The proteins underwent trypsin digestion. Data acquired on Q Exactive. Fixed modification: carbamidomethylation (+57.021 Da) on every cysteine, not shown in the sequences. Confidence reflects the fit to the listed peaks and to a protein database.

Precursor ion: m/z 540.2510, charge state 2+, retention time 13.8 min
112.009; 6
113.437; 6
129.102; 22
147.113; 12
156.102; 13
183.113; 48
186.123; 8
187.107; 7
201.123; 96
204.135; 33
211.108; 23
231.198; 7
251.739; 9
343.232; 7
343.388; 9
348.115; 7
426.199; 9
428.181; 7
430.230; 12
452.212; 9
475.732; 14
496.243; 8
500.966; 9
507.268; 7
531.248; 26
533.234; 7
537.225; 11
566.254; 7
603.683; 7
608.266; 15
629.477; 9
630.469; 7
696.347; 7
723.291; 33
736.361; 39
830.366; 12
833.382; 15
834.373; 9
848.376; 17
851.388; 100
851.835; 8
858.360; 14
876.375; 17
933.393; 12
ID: EVDGLNPEGK plus a sodium ion in place of a proton (+21.982 Da), site not determined
Certainty: 90%
Assignments: [(129.10, "y1-18"), (147.11, "y1"), (186.12, "y2-18"), (187.11, "y2-17"), (201.12, "a2"), (204.14, "y2"), (211.11, "b2-18"), (426.20, "y8(2+)"), (452.21, "y4"), (475.73, "y9(2+)"), (496.24, "b5-18"), (531.25, "precursor-18(2+)"), (566.25, "y5"), (736.36, "y7"), (833.38, "y8-18"), (848.38, "a8"), (851.39, "y8"), (858.36, "b8-18"), (876.38, "b8"), (933.39, "b9")]